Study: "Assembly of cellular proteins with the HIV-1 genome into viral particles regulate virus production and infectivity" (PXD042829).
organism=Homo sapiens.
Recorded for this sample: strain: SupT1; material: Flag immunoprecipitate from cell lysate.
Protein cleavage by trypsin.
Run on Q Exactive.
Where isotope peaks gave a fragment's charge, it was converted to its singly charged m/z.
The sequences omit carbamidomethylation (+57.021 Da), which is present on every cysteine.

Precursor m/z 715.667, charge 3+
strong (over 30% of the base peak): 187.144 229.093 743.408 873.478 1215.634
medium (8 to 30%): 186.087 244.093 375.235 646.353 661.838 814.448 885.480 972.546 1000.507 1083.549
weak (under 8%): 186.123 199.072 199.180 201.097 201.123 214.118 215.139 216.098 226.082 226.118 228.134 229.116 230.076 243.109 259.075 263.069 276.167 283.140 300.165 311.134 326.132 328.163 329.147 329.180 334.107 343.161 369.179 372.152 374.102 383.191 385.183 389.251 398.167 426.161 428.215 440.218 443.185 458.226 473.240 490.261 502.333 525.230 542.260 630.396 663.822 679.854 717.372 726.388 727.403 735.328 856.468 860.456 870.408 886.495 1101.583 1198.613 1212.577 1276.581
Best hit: [Carbamyl]-GQVGGDVNVEM[Oxidation]DAAPGVDLSR
Conf.: high
Close rivals: -
Chemical formula: C86H141N27O35S; Share of listed intensity explained: 49%; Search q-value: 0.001; Observed mass: 2143.979 Da
Assignments: 186.123: int(VN-CO), 201.097: a2, 201.123: int(LS), 214.118: int(VN), 226.118: int(APG), 228.134: int(QV), 229.093: b2, 230.076: int(GGD), 263.069: int(M[Oxidation]D), 300.165: a3, 311.134: b3-NH3, 328.163: b3, 329.147: int(DVN), 334.107: int(M[Oxidation]DA), 343.161: int(NVE), 369.179: int(PGVD), 375.235: y3, 385.183: b4, 428.215: int(DVNV), 473.240: y4-NH3, 490.261: y4, 646.353: y6, 743.408: y7, 814.448: y8, 885.480: y9, 1000.507: y10, 1083.549: y11-CH4SO, 1276.581: y12